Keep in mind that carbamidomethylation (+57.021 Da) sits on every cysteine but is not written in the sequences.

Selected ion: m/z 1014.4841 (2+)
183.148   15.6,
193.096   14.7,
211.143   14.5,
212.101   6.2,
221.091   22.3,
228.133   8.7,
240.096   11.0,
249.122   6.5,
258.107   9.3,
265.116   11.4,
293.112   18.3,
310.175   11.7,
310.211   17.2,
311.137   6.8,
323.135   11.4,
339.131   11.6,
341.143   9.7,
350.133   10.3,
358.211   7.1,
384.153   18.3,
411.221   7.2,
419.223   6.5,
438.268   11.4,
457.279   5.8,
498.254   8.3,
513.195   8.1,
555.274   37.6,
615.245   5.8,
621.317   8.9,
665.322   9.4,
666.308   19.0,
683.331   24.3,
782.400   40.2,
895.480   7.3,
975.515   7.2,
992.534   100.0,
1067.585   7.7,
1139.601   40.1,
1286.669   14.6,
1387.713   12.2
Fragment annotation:
310.175,y(2) +YK
411.221,y(3) +T
498.254,y(4) +S
555.274,y(5) +G
683.331,y(6) +Q
782.400,y(7) +V
895.480,y(8) +I
992.534,y(9) +P
1139.601,y(10) +F
1286.669,y(11) +F
1387.713,y(12) +T
221.091,b(2) +YG
384.153,b(3) +Y
513.195,b(4) +E
665.322,y(6)-H2O
666.308,y(6)-NH3
975.515,y(9)-NH3
193.096,a(2)
183.148,int. PI-CO
211.143,int. PI
228.133,int. VQ
240.096,int. EQ-H2O
249.122,int. TF
258.107,int. EQ
265.116,int. TY
293.112,int. YE
310.211,int. PIV
350.133,int. GYE
358.211,int. FPI
438.268,int. PIVQ
457.279,int. FPIV
Sequence: YGYEQTFFPIVQGSTYK (99%)
Molecular formula: C97H134N20O28
Precursor error: -6.9 ppm
Intensity explained: 88%
Taxon: Flavobacterium johnsoniae

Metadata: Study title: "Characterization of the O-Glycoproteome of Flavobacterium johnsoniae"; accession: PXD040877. Species sampled: Flavobacterium johnsoniae UW101. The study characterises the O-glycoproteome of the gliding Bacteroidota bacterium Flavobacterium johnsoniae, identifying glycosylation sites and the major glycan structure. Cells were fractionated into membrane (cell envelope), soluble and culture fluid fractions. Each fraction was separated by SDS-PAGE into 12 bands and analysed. The peptides come from proteins digested with trypsin. For these measurements the instrument was Orbitrap Fusion Lumos.